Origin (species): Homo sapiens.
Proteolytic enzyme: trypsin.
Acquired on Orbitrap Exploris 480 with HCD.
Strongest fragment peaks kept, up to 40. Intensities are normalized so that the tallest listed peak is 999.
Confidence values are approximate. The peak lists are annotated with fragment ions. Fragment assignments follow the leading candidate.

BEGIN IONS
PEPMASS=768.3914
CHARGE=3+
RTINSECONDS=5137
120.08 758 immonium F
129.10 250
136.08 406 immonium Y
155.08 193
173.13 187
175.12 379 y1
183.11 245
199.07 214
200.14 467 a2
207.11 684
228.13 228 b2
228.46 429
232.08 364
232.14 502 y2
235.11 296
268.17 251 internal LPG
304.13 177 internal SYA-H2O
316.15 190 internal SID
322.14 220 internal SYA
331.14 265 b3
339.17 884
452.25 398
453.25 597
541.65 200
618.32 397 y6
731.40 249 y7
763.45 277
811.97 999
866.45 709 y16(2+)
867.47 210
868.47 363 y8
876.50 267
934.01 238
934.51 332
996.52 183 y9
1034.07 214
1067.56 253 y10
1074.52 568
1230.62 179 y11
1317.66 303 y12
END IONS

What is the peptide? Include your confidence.
QVCQLPGLFSYAQHIASIDGR (very high)

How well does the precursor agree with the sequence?
Taking 768.3916 as the calculated m/z, the error equals -0.2 ppm.